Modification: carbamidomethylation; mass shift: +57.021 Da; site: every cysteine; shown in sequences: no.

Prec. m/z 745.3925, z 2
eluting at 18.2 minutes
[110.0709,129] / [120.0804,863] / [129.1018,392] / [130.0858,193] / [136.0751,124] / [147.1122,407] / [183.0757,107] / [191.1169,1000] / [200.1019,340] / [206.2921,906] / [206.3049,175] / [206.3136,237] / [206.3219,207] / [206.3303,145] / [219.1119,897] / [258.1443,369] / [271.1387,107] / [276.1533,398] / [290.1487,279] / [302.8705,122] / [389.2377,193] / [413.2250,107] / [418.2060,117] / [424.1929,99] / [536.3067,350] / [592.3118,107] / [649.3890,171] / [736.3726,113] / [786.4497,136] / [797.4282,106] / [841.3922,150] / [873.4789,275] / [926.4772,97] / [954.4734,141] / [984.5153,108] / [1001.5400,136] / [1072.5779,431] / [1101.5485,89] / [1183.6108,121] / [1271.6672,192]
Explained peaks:
m/z 147.1122: y1 +K
m/z 276.1533: y2 +E
m/z 389.2377: y3 +I
m/z 536.3067: y4 +F
m/z 649.3890: y5 +I
m/z 786.4497: y6 +H
m/z 873.4789: y7 +S
m/z 1001.5400: y8 +Q
m/z 1072.5779: y9 +A
m/z 1271.6672: y11 +AQ
m/z 219.1119: b2 +AF
m/z 290.1487: b3 +A
m/z 418.2060: b4 +Q
m/z 841.3922: b8
m/z 954.4734: b9 +I
m/z 1101.5485: b10 +F
m/z 129.1018: y1-H2O
m/z 130.0858: y1-NH3
m/z 258.1443: y2-H2O
m/z 984.5153: y8-NH3
m/z 1183.6108: y10-NH3
m/z 592.3118: y10-NH3++
m/z 191.1169: a2
m/z 926.4772: a9
m/z 200.1019: int AQ
m/z 271.1387: int AQA
m/z 424.1929: int AQSH
m/z 110.0709: imm(H)
m/z 120.0804: imm(F)
Top hit: AFAQAQSHIFIEK [99%]
Chemical formula: C69H104N18O19
Error: -1.4 ppm
Intensity explained: 78%
Backbone bonds with an ion: 11 of 12
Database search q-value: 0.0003
Protein: Pregnancy zone protein (Pzp, Q61838)
Protein positions: 1061-1073
Species: Mus musculus
Observed mass: 1488.770 Da

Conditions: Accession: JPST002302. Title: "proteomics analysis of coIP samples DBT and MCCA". The sample comes from Mus musculus. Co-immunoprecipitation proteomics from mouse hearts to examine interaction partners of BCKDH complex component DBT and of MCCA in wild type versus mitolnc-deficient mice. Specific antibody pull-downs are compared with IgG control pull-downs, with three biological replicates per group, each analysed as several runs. Experimental condition: treatment: anti-DBT antibody pull-down. Enzyme: trypsin. Mass spectrometer: Q Exactive. Fragmentation method: HCD.